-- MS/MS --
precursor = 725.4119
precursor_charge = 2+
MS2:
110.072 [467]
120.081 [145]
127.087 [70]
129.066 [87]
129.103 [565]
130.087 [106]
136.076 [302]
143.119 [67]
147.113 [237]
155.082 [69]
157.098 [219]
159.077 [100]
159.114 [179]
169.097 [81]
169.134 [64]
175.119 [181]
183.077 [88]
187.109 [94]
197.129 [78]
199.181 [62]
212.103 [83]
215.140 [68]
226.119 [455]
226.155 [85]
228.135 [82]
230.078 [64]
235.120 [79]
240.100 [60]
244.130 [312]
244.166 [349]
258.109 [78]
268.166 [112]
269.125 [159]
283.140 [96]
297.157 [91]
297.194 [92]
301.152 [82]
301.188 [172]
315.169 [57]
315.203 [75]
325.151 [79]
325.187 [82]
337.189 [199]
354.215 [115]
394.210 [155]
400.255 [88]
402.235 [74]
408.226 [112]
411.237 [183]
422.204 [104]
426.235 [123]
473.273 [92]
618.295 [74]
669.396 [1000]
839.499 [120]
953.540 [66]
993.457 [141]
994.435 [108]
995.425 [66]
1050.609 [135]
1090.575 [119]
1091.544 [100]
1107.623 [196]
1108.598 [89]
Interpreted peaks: int(GP-CO) = 127.087, a2 = 129.103, y1-NH3 = 130.087, y1 = 147.113, int(GP) = 155.082, b2 = 157.098, int(AS) = 159.077, int(VS-CO) = 159.114, int(AP) = 169.097, int(PV-CO) = 169.134, int(VS) = 187.109, int(PV) = 197.129, int(PN) = 212.103, b3-H2O = 226.119, y2-H2O = 226.155, b3 = 244.130, y2 = 244.166, int(GIP) = 268.166, int(GPN) = 269.125, y3-H2O = 297.194, y3 = 315.203, b4-H2O = 325.187, y4 = 402.235, int(PVASA) = 426.235, y5 = 473.273, y7 = 669.396, y9 = 839.499, y10 = 953.540, y12 = 1107.623
Peptide: GVSVGPNGIPVASAPK
Assignment confidence: 0.90
Also possible: nothing close
Chemical formula: C64H108N18O20
Calculated mass: 1448.7987 Da
Intensity explained: 56%
Bond coverage: 11 of 15
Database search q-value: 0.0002
Protein: Nucleolar protein 58 (nop-58, Q8X066)
Taxon: Neurospora crassa
Observed mass: 1448.809 Da

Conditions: Taxon: Neurospora crassa. Proteins were cut into peptides with trypsin. For these measurements the instrument was Q Exactive.